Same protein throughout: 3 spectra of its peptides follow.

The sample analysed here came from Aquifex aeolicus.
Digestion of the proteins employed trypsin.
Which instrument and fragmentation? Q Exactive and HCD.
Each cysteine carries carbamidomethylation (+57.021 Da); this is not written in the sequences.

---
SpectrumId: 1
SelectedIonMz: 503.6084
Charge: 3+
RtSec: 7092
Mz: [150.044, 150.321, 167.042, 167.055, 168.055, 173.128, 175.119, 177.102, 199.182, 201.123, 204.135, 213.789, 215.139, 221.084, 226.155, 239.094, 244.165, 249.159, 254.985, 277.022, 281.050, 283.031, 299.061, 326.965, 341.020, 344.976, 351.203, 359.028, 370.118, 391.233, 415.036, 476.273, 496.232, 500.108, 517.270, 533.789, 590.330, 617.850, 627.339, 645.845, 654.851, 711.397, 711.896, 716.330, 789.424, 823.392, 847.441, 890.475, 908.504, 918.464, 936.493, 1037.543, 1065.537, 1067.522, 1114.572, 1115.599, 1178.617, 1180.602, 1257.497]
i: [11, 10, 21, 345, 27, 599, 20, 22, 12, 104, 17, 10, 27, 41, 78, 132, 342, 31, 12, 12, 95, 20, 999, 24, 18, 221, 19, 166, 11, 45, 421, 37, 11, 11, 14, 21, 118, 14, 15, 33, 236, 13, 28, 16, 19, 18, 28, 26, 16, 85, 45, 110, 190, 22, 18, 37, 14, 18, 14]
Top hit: SLELDRYGLAFPK
Probability: 99%
Annotation:
173.128  a2
201.123  b2
226.155  y2-H2O
244.165  y2
391.233  y3
476.273  y8^2
533.789  y9^2
590.330  y10^2
645.845  y11-H2O^2
654.851  y11^2
711.397  y12^2

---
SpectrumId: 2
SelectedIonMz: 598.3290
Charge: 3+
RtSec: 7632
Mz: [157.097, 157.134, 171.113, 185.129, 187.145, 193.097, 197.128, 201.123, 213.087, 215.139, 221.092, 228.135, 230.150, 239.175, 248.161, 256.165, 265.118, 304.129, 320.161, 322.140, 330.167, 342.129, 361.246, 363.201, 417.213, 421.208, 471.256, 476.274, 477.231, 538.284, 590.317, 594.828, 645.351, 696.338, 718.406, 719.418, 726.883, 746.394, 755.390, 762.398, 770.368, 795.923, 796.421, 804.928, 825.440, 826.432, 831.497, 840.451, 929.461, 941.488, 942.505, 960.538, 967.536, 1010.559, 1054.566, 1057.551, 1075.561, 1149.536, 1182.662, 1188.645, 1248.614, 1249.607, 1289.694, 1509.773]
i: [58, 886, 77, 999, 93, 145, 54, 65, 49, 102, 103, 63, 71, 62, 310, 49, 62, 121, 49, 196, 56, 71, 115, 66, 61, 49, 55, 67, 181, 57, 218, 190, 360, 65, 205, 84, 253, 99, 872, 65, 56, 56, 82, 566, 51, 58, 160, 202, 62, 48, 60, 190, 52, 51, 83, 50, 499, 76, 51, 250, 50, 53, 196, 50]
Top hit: LAVGYTLDELKNDITK
Probability: 99%
Annotation:
157.097  internal VG
157.134  a2
171.113  internal AV
185.129  b2
187.145  internal TL-CO
193.097  internal GY-CO
197.128  internal TL-H2O
215.139  internal TL
221.092  internal GY
228.135  internal AVG
230.150  y2-H2O
248.161  y2
265.118  internal YT
304.129  internal GYT-H2O
320.161  internal VGY
322.140  internal GYT
330.167  internal TLD
361.246  y3
421.208  internal VGYT
471.256  internal LKND
476.274  y4
538.284  y9^2
590.317  y5
594.828  y10^2
645.351  y11^2
718.406  b7
726.883  y12^2
746.394  y13-H2O^2
755.390  y13^2
795.923  y14-H2O^2
796.421  y14-NH3^2
804.928  y14^2
831.497  y7
840.451  y15^2
960.538  y8
1057.551  b10-H2O
1075.561  b10
1188.645  y10
1289.694  y11
1509.773  y13

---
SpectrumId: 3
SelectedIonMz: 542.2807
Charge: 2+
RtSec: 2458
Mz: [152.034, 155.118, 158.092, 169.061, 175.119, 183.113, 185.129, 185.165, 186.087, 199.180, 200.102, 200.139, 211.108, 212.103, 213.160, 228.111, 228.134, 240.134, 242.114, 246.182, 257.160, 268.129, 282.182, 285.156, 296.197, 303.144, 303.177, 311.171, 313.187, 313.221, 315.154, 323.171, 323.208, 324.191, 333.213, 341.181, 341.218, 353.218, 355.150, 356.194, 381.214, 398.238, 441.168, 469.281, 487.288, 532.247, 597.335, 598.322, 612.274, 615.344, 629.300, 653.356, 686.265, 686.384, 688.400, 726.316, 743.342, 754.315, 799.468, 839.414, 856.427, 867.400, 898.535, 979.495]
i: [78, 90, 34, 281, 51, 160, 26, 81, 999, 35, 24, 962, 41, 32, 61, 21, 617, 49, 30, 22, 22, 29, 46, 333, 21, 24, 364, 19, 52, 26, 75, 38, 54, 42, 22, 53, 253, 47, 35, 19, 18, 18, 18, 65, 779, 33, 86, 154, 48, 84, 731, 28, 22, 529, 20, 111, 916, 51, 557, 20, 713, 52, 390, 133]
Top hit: NLINPNDQR
Probability: 99%
Annotation:
158.092  y1-NH3
175.119  y1
200.139  a2
211.108  b2-NH3
212.103  internal NP
228.134  b2
303.177  y2
313.221  a3
315.154  y5^2
323.208  b3-H2O
324.191  b3-NH3
341.218  b3
532.247  y4
612.274  y5-NH3
629.300  y5
726.316  y6-NH3
743.342  y6
856.427  y7
Probable second peptide in the scan: GQVLAQPGSVK, 2+, precursor 542.31. Ions: b2 186.087, y2 246.182, b3 285.156, y3 333.213, b4 398.238, y5 487.288, b6 597.335, y6 615.344, y7 686.384, y8 799.468, y9 898.535

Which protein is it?
Carbamoyl phosphate synthase large chain, N-terminal section (carB1, O67869).

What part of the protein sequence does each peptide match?
LAVGYTLDELKNDITK (326-341), SLELDRYGLAFPK (400-412), NLINPNDQR (424-432).

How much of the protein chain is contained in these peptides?
Sequence coverage: 38/557 residues, 7%.